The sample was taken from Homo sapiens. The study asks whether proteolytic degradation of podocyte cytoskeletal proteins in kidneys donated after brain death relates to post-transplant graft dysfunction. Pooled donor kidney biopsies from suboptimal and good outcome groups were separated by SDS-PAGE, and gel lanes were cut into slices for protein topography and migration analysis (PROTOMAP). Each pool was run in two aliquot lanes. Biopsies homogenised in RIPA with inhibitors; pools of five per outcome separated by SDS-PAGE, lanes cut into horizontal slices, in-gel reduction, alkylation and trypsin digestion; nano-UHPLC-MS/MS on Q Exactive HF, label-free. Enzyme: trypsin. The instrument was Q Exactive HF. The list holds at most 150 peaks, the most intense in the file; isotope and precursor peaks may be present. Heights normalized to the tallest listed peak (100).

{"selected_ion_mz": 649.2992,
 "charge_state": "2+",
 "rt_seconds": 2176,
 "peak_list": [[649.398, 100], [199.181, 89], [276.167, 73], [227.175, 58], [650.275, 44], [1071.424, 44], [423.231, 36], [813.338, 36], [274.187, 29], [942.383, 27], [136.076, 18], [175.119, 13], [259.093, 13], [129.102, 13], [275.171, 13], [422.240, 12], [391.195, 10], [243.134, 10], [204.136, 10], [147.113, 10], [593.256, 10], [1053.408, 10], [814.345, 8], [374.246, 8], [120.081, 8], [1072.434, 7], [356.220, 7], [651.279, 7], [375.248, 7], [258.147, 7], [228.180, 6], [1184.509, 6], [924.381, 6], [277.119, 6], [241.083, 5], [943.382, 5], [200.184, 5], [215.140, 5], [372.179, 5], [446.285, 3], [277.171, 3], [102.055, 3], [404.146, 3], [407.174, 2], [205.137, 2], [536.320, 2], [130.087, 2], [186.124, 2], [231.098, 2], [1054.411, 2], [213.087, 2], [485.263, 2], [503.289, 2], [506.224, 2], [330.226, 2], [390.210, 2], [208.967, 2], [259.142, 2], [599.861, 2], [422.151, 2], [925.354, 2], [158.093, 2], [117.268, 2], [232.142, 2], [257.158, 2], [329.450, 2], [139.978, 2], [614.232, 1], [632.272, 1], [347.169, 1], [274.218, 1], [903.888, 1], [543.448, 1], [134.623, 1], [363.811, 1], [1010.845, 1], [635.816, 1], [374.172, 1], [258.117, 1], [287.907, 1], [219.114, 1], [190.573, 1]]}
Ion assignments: 102.055 [E immonium], 136.076 [Y immonium], 158.093 [y1-17], 175.119 [y1], 199.181 [a2], 200.184 [a2+i], 215.140 [internal LE-28], 227.175 [b2], 228.180 [b2+i], 231.098 [internal EE-28], 241.083 [internal EE-18], 243.134 [internal LE], 259.093 [internal EE], 259.142 [y2-17], 276.167 [y2], 277.171 [y2+i], 356.220 [b3], 372.179 [internal LEE], 374.172 [y3-17], 391.195 [y3], 407.174 [y7^2], 485.263 [b4], 506.224 [y4], 593.256 [y5], 632.272 [y6-18], 813.338 [y7], 814.345 [y7+i], 924.381 [y8-18], 925.354 [y8-17], 942.383 [y8], 943.382 [y8+i], 1053.408 [y9-18], 1054.411 [y9-18+i], 1071.424 [y9], 1072.434 [y9+i], 1184.509 [y10]
Peptide call: LLEEYGSDDTR [0.99]
Mass error: +0.4 ppm | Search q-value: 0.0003 | Source protein: Utrophin (UTRN, P46939) | Residues: 2401-2411 | Protein's organism: Homo sapiens